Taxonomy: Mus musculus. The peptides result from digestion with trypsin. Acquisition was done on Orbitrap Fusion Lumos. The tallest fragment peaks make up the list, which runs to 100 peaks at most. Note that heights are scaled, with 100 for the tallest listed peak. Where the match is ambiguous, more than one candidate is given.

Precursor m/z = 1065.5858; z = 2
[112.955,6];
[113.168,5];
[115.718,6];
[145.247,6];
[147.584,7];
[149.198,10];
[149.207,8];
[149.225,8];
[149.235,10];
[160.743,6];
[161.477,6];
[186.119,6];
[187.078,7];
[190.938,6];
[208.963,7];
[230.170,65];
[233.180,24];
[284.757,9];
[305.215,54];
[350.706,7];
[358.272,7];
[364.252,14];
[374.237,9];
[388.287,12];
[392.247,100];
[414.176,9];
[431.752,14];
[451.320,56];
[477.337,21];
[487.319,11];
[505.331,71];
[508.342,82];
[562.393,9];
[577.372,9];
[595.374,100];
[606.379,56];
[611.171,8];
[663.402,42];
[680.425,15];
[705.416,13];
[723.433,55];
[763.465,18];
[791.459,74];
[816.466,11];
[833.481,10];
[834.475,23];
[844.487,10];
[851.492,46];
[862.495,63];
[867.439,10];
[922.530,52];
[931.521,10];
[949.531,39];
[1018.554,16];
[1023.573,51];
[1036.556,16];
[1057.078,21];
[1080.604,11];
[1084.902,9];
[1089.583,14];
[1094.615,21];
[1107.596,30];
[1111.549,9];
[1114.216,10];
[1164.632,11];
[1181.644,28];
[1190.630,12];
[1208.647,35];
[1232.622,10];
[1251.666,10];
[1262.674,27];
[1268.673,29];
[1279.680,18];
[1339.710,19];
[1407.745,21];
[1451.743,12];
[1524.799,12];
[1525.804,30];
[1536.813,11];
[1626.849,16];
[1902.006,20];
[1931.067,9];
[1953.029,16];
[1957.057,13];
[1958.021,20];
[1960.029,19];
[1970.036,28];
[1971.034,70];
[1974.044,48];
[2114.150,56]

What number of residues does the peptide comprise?
16 residues.

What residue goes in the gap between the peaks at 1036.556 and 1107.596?
The observed gap, 71.040, agrees with the residue mass of alanine (A), 71.037.

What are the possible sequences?
(tmtpro)-SLTGQASSATAQQSGK(tmtpro), probability 99%

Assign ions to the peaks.
y1 at 451.320 | y2 at 508.342 | y3 at 595.374 | y4 at 723.433 | y5 at 851.492 | y6 at 922.530 | y7 at 1023.573 | y8 at 1094.615 | y9 at 1181.644 | y10 at 1268.673 | y11 at 1339.710 | y13 at 1524.799 | b1 at 392.247 | b2 at 505.331 | b3 at 606.379 | b4 at 663.402 | b5 at 791.459 | b6 at 862.495 | b7 at 949.531 | b8 at 1036.556 | b9 at 1107.596 | b10 at 1208.647 | b11 at 1279.680 | b12 at 1407.745 | y4-H2O at 705.416 | y5-H2O at 833.481 | b2-H2O at 487.319 | b6-H2O at 844.487 | b7-H2O at 931.521 | b8-H2O at 1018.554 | b9-H2O at 1089.583 | b10-H2O at 1190.630 | a1 at 364.252 | a2 at 477.337 | a5 at 763.465 | parent-NH3²⁺ at 1057.078 | whole tag at 305.215

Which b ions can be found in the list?
b1, b2, b3, b4, b5, b6, b7, b8, b9, b10, b11 and b12.

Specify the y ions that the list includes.
y1, y2, y3, y4, y5, y6, y7, y8, y9, y10, y11 and y13.